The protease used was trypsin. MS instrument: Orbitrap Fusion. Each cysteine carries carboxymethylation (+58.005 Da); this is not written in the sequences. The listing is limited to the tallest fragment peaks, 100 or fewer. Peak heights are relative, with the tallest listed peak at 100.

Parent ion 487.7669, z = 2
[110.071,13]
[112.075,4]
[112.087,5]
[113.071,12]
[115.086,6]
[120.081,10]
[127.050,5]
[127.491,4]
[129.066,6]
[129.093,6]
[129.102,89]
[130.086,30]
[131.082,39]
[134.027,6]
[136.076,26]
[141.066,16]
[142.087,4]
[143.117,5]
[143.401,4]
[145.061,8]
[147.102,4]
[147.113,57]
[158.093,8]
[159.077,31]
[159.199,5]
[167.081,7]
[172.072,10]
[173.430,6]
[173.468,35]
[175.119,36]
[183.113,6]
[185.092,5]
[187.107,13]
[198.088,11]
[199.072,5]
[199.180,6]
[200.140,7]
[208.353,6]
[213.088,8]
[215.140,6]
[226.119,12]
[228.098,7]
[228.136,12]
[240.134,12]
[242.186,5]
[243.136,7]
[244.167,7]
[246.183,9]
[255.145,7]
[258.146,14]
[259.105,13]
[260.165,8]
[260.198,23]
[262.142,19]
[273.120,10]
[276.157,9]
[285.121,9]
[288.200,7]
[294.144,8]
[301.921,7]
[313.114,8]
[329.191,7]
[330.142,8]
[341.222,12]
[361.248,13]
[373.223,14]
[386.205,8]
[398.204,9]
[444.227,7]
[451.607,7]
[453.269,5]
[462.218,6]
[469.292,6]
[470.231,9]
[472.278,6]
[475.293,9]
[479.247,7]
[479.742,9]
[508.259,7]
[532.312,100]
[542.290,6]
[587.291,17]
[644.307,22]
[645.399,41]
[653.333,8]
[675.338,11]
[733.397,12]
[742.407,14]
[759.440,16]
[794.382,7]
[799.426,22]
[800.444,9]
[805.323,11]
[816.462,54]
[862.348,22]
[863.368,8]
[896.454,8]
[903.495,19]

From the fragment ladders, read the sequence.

Charge 2+ and m/z 487.7669 put the neutral mass of the precursor at 973.519 Da.

y series, C-terminal end first, starting from the mass of water plus a proton (19.018):
y1 147.113: +128.095 = K
y2 260.198: +113.085 = L/I
y3 361.248: +101.050 = T
y4 475.293: +114.045 = N
y5 532.312: +57.019 = G
y6 645.399: +113.087 = L/I
y7 759.440: +114.041 = N
y8 816.462: +57.022 = G
y9 903.495: +87.033 = S
MH+ exceeds the last y ion by 71.03, corresponding to A

The b ladder begins at 1.007 (a proton) and is read from the N-terminus:
b2 159.077: +158.070 = a gap that fits A + S, or G + T (order open)
b4 330.142: +171.065 = a gap that fits G + N (order open)

This spectrum was matched to ASGNLGNTLK, which has a computed mass of 973.519 Da. These steps cannot tell L from I.

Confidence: confident
Assignments:
mz,ion
147.113,y1
260.198,y2
361.248,y3
475.293,y4
532.312,y5
645.399,y6
759.440,y7
816.462,y8
903.495,y9
159.077,b2
330.142,b4
129.102,y1-H2O
130.086,y1-NH3
242.186,y2-H2O
258.146,y5-NH3(2+)
742.407,y7-NH3
799.426,y8-NH3
141.066,b2-H2O
198.088,b3-H2O
313.114,b4-NH3
131.082,a2
479.247,precursor-NH3(2+)
259.105,internal SGN
273.120,internal GNT
386.205,internal LGNT